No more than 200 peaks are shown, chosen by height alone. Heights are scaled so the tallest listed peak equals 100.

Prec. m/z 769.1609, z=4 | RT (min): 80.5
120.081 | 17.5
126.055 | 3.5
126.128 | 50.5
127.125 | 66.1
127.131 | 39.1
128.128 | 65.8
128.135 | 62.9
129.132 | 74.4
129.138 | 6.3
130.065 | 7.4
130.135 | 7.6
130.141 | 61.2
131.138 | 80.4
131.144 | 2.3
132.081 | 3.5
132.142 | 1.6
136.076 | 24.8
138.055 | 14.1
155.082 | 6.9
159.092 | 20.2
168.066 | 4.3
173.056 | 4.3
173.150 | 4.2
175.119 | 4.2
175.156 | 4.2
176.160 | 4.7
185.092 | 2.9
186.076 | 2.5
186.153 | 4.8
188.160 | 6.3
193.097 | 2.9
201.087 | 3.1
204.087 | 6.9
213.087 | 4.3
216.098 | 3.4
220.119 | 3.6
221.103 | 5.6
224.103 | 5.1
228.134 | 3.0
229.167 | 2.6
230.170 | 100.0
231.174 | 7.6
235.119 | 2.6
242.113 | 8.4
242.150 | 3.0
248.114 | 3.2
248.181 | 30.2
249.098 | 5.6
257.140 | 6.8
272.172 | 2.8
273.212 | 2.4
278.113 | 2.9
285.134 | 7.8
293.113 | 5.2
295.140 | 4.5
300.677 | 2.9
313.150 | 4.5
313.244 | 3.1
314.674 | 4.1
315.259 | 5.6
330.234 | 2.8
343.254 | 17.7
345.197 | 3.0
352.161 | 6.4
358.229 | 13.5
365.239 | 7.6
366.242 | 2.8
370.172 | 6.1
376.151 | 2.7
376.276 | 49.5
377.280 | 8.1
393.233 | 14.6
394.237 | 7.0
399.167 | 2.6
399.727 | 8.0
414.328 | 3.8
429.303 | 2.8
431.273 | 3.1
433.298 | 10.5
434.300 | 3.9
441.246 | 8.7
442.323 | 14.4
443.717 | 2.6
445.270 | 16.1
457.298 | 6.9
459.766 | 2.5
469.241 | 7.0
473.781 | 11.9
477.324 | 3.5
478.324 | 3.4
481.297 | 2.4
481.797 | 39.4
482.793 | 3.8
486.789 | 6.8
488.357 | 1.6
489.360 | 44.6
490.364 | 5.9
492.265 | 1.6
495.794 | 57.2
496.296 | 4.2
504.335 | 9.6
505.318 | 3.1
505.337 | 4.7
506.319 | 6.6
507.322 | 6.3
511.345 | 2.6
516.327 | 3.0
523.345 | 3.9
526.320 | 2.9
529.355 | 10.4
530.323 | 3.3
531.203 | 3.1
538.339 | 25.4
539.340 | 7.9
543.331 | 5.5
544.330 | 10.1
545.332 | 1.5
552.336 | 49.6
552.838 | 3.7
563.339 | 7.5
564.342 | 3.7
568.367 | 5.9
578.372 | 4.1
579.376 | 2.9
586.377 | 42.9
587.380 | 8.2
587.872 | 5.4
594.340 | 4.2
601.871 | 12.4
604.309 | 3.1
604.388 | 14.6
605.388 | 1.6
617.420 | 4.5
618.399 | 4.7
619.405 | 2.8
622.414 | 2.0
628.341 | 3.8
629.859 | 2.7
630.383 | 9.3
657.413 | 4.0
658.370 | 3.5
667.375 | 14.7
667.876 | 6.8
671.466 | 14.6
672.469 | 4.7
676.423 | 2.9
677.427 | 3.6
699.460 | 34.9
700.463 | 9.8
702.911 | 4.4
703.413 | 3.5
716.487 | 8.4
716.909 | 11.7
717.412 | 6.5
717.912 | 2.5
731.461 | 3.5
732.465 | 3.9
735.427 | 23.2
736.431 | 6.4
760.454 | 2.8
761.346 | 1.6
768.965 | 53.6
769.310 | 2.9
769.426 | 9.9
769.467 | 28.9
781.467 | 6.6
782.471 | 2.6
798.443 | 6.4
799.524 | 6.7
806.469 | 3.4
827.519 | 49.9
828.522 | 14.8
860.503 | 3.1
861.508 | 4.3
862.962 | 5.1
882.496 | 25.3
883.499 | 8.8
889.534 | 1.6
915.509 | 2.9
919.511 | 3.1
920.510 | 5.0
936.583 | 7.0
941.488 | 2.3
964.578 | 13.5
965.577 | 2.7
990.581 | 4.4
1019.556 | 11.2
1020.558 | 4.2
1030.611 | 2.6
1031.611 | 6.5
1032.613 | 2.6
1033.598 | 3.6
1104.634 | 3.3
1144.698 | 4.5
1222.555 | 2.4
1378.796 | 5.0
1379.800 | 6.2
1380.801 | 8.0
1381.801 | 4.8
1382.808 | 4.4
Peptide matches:
1) [TMT6plex]-LVSGIQHPGSAGVYETTQHFMDIK[TMT6plex]	99%
Modifications: a TMT 6/10/11-plex tag on the N-terminus and a TMT 6/10/11-plex tag on K24
Calculated mass: 3072.6108 Da
Precursor mass error: +1.2 ppm
Intensity explained: 58%
Cleavages seen: 17 of 23
Source protein: Protein ERGIC-53 (Lman1, Q9D0F3)
Location: 424-447
Explained peaks: 376.276 (y1+); 489.360 (y2+); 604.388 (y3+); 735.427 (y4+); 882.496 (y5+); 1019.556 (y6+); 343.254 (b1+); 442.323 (b2+); 529.355 (b3+); 586.377 (b4+); 699.460 (b5+); 827.519 (b6+); 964.578 (b7+); 482.793 (b7++); 667.375 (b12++); 716.909 (b13++); 798.443 (b14++); 862.962 (b15++); 717.412 (y4-H2O+); 511.345 (b3-H2O+); 568.367 (b4-H2O+); 594.340 (b10-H2O++); 629.859 (b11-H2O++); 658.370 (b12-H2O++); 315.259 (a1+); 414.328 (a2+); 671.466 (a5+); 799.524 (a6+); 936.583 (a7+); 216.098 (internal GSA); 224.103 (internal PGS-H2O); 228.134 (internal AGV); 242.113 (internal PGS); 313.150 (internal PGSA); 370.172 (internal PGSAG); 469.241 (internal PGSAGV); 531.203 (internal HFMD); 120.081 (F immonium); 136.076 (Y immonium); 230.170 (tag ion); 126.128 (reporter ion); 127.125 (reporter ion); 127.131 (reporter ion); 128.128 (reporter ion); 128.135 (reporter ion); 129.132 (reporter ion); 129.138 (reporter ion); 130.135 (reporter ion); 130.141 (reporter ion); 131.138 (reporter ion); 131.144 (reporter ion); 132.142 (reporter ion isotope); 231.174 (tag ion isotope); 377.280 (y1+ isotope); 490.364 (y2+ isotope); 587.380 (b4+ isotope); 605.388 (y3+ isotope); 667.876 (b12++ isotope); 672.469 (a5+ isotope); 700.463 (b5+ isotope); 736.431 (y4+ isotope); 828.522 (b6+ isotope); 883.499 (y5+ isotope); 965.577 (b7+ isotope); 1020.558 (y6+ isotope)

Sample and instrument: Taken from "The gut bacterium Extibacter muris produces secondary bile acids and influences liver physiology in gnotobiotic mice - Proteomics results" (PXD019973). Taxonomy: Mus musculus. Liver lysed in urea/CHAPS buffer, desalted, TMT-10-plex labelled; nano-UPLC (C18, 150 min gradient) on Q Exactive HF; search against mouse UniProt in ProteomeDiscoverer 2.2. Experimental condition: material: liver. Proteolytic enzyme: trypsin. The peptides were measured on Q Exactive HF.